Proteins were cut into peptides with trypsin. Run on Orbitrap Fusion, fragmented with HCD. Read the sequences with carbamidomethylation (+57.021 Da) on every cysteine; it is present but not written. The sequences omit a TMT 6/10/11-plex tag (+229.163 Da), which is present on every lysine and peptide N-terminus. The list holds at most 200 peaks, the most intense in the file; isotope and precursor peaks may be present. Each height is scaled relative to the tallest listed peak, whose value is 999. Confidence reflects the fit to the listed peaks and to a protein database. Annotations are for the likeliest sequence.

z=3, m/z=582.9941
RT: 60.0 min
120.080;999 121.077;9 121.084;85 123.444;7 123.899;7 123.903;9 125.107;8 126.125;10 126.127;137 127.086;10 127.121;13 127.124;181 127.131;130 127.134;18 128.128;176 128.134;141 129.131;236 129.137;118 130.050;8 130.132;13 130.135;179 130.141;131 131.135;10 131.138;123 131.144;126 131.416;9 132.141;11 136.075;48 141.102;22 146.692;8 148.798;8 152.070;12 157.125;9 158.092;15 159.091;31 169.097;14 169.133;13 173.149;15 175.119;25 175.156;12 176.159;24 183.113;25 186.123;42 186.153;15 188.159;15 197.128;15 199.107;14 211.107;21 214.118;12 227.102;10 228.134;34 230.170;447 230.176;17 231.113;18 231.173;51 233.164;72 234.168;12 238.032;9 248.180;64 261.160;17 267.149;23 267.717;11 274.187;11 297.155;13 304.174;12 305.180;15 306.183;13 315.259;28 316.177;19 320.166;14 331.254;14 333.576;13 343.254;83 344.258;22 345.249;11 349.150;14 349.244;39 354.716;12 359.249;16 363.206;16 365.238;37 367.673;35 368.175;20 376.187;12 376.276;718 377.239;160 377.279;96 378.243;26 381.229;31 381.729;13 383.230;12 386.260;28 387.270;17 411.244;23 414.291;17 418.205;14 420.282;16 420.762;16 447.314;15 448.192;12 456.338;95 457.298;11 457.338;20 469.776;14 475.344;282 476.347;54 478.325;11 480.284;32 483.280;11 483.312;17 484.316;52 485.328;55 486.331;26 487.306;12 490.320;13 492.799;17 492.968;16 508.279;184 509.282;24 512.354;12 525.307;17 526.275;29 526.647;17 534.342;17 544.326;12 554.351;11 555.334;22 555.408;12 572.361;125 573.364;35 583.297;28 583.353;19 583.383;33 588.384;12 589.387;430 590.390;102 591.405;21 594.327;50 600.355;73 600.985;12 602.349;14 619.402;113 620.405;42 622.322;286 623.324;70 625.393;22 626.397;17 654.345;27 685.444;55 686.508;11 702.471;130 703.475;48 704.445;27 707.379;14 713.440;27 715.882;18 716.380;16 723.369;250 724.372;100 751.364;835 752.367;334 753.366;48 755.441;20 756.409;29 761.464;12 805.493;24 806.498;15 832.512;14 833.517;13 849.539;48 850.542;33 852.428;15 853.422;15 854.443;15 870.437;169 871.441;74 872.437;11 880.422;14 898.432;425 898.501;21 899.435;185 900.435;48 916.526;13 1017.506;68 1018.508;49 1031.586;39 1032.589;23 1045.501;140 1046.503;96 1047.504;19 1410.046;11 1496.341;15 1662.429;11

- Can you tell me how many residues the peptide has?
  It contains 10 residues.

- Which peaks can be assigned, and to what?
  immonium F = 120.080, immonium F 13C = 121.084, tag reporter = 126.125, tag reporter = 126.127, tag reporter = 127.121, tag reporter = 127.124, tag reporter = 127.131, tag reporter = 127.134, tag reporter = 128.128, tag reporter = 128.134, tag reporter = 129.131, tag reporter = 129.137, tag reporter = 130.132, tag reporter = 130.135, tag reporter = 130.141, tag reporter = 131.135, tag reporter = 131.138, tag reporter = 131.144, tag reporter 13C = 132.141, NV-28 internal = 186.123, NV internal = 214.118, LN internal = 228.134, whole tag = 230.170, whole tag 13C = 231.173, FL-28 internal = 233.164, FL-28 internal 13C = 234.168, FL internal = 261.160, a1 = 349.244, y1-17 = 359.249, y1 = 376.276, b1 = 377.239, y1 13C = 377.279, b1 13C = 378.243, y2 = 475.344, y2 13C = 476.347, a2 = 480.284, b2 = 508.279, b2 13C = 509.282, y3-17 = 572.361, y3-17 13C = 573.364, y3 = 589.387, y3 13C = 590.390, a3 = 594.327, b3 = 622.322, b3 13C = 623.324, y4-17 = 685.444, y4 = 702.471, y4 13C = 703.475, a4 = 723.369, a4 13C = 724.372, b4 = 751.364, b4 13C = 752.367, b4 13C2 = 753.366, y5-17 = 832.512, y5-17 13C = 833.517, y5 = 849.539, y5 13C = 850.542, a5 = 870.437, a5 13C = 871.441, a5 13C2 = 872.437, b5-18 = 880.422, b5 = 898.432, b5 13C = 899.435, b5 13C2 = 900.435, a6 = 1017.506, a6 13C = 1018.508, b6 = 1045.501, b6 13C = 1046.503, b6 13C2 = 1047.504

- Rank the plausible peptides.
  1. FMNEFFLNVK (confidence 99%)

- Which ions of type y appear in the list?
  y1, y2, y3, y4 and y5.

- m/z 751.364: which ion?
  For m/z 751.364, the assignment is b4: the first 4 residues (FMNE), charge 1+.

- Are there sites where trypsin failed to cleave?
  No missed cleavages.